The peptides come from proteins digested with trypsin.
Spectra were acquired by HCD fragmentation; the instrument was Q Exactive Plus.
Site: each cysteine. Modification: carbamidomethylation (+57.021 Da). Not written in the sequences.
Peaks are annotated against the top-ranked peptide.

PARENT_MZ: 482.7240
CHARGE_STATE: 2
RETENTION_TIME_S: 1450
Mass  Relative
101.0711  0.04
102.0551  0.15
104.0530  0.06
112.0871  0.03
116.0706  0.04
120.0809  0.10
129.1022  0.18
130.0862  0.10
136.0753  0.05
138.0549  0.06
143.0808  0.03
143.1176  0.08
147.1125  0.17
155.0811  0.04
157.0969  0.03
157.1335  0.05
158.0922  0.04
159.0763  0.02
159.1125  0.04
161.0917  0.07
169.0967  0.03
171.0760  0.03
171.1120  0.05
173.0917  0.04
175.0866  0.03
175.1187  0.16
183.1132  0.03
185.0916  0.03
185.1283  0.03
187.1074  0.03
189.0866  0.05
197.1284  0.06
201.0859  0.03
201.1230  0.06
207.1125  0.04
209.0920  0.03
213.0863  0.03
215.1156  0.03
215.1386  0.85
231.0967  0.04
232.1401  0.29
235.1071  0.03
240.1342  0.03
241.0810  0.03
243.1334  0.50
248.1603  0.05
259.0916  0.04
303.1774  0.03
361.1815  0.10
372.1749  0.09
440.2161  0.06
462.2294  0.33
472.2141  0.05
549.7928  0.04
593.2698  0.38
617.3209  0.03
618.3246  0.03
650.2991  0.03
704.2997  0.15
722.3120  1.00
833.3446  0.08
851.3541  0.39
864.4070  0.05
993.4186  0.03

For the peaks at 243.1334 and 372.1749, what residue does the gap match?
The residue matching the gap of 129.0415 is glutamate (E), residue mass 129.0426.

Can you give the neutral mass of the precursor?
963.433 Da, obtained as 2 × (m/z − 1.00728).

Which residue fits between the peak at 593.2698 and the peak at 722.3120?
The gap equals 129.0422 and corresponds to glutamate (E), which has a residue mass of 129.0426.

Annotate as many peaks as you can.
175.12: y(1)
232.14: y(2)
361.18: y(3)
462.23: y(4)
593.27: y(5)
722.31: y(6)
851.35: y(7)
243.13: b(2)
372.17: b(3)
158.09: y(1)-NH3
215.12: y(2)-NH3
704.30: y(6)-H2O
833.34: y(7)-H2O
215.14: a(2)
213.09: int. TE-H2O
231.10: int. TE
241.08: int. EE-H2O
259.09: int. EE
102.06: imm E
104.05: imm M
112.09: imm R-NH3

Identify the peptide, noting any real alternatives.
1. LEEMTEGR | 0.99